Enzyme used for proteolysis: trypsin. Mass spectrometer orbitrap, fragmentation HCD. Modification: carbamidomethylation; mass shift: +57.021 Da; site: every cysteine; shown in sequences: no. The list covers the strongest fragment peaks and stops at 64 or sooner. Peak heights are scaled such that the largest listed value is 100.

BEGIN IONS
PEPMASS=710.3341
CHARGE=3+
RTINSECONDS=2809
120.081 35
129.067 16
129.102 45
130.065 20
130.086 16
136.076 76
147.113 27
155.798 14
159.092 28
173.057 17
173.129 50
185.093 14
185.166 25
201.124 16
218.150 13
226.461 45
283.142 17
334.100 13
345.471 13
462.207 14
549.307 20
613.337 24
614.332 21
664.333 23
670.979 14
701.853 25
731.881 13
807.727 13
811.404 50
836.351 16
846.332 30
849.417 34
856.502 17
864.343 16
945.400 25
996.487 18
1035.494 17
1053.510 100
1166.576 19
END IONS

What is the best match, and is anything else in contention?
{"MDSGVETGSVIGGQFDSMLAK": 0.99}

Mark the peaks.
120.081: immonium F
129.102: y1-H2O
130.086: y1-NH3
147.113: y1
201.124: y2-NH3
218.150: y2
549.307: y5
664.333: y6
811.404: y7
836.351: a9
846.332: b9-H2O
864.343: b9
945.400: b10-H2O
996.487: y9
1035.494: y10-H2O
1053.510: y10
1166.576: y11

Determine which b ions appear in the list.
b9.